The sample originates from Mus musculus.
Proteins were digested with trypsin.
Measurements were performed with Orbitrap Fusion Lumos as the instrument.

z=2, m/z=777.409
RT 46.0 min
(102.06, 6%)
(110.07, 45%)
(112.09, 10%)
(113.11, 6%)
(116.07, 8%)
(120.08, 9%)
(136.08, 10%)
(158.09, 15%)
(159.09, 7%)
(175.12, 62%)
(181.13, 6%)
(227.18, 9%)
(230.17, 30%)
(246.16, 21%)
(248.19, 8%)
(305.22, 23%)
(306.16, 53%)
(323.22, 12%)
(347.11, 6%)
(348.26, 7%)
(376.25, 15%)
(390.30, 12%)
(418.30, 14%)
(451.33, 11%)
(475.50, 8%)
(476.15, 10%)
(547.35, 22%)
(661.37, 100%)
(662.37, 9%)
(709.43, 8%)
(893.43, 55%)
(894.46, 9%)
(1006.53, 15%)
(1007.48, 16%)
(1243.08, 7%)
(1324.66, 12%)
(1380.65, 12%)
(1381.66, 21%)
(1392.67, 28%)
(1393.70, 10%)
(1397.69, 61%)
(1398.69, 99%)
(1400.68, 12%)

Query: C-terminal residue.
R = arginine.

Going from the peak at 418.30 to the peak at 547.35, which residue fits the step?
For a gap of 129.05, the match is glutamate (E), with residue mass 129.04.

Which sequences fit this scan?
1. [+304.2071]-LEC[+57.0215]ADLLEMR, almost certain, 99%

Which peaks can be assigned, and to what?
* 175.12 = y1
* 306.16 = y2
* 661.37 = y5
* 1007.48 = y8
* 418.30 = b1
* 547.35 = b2
* 893.43 = b5
* 1006.53 = b6
* 158.09 = y1-NH3
* 390.30 = a1
* 476.15 = EC[+57.0215]AD internal
* 102.06 = E immonium
* 112.09 = R-NH3 immonium
* 305.22 = tag ion

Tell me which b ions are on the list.
b1, b2, b5 and b6.

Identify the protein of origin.
Aspartate--tRNA ligase, mitochondrial (Dars2, Q8BIP0), residues 456 to 465.

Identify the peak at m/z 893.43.
The ion b5 accounts for m/z 893.43: the first 5 residues (LECAD), charge 1+.

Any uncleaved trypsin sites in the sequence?
None.